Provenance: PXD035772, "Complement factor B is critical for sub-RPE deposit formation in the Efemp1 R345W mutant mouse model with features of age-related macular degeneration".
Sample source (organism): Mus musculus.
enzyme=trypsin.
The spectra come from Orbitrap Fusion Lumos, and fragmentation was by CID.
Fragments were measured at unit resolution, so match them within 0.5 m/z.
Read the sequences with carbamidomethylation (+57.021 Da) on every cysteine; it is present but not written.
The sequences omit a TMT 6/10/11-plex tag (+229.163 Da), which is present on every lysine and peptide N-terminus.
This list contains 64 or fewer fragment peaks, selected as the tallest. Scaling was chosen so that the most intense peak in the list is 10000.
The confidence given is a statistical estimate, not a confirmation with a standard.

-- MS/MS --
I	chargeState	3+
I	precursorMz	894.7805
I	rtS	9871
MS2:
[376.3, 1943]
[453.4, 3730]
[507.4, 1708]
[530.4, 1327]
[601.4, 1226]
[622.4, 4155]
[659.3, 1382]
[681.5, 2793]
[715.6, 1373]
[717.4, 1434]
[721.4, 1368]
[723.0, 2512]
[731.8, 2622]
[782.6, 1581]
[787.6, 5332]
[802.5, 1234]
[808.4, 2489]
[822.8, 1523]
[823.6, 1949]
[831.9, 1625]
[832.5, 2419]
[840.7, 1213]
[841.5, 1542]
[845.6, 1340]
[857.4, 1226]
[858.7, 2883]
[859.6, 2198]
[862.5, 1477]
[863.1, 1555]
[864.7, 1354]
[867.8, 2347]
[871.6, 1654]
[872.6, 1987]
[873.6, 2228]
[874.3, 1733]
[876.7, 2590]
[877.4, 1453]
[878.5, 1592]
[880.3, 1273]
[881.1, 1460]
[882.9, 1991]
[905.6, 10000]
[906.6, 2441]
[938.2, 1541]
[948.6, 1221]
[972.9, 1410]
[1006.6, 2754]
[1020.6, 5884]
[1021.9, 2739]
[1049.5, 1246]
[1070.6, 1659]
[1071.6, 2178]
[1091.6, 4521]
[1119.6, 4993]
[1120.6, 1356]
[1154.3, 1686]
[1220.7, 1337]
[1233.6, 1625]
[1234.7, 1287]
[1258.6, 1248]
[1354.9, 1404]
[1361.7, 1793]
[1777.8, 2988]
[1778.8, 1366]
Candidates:
  EELNGSFLNQTEADPSVDMK (confident)
Elemental formula: C109[13C]8H186N26[15N]2O41S
Theoretical neutral mass: 2681.3260 Da
Precursor error: -2.4 ppm
Cleavages seen: 15 of 19
Neutral mass: 2681.320 Da
Order not shown by the fragments: E1-L3, G5-F7
Fragment annotation:
- 376.3: y1
- 453.4: y6^2
- 507.4: y2
- 601.4: b3
- 622.4: y3
- 681.5: b10^2
- 715.6: b4
- 721.4: y4
- 723.0: b11-H2O^2
- 731.8: b11^2
- 782.6: y12^2
- 787.6: b12-H2O^2
- 808.4: y5
- 831.9: b13^2
- 841.5: b6-H2O
- 905.6: y6
- 906.6: y6 iso1
- 938.2: b15^2
- 1006.6: b7
- 1020.6: y7
- 1091.6: y8
- 1119.6: b8
- 1120.6: b8 iso1
- 1154.3: b19^2 or y19-NH3^2
- 1220.7: y9
- 1233.6: b9
- 1234.7: b9 iso1
- 1361.7: b10
- 1777.8: b14
- 1778.8: b14 iso1